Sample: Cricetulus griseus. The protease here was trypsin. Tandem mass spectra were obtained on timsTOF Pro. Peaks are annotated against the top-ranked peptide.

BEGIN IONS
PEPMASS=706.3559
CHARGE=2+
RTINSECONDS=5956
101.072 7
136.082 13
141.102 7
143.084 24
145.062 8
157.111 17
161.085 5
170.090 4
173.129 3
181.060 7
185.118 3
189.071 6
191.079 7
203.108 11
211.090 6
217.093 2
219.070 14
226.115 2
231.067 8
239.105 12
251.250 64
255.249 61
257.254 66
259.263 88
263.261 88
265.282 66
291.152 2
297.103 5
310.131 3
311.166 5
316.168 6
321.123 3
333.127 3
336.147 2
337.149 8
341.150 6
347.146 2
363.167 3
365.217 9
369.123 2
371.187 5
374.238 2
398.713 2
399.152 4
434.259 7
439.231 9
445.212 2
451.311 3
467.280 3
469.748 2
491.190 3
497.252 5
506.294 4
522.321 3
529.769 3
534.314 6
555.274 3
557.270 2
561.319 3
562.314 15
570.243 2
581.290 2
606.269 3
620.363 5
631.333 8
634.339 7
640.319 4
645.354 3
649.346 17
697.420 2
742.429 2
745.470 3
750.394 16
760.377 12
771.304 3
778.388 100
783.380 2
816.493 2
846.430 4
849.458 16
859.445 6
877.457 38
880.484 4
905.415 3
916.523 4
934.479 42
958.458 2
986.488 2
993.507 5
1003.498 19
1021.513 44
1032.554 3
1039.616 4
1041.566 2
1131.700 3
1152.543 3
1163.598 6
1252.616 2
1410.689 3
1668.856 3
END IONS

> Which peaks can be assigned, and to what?
imm(Q) 101.072
b1+ 434.259
a2+ 534.314
b2+ 562.314
b3-H2O+ 631.333
b3+ 649.346
a4+ 750.394
b4-H2O+ 760.377
b4+ 778.388
a5+ 849.458
b5-H2O+ 859.445
b5+ 877.457
b6+ 934.479
b7-H2O+ 1003.498
b7+ 1021.513
b8+ 1152.543

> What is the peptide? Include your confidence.
(+304.21)-EQSEVGSMGAL [99%]

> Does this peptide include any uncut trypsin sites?
Zero.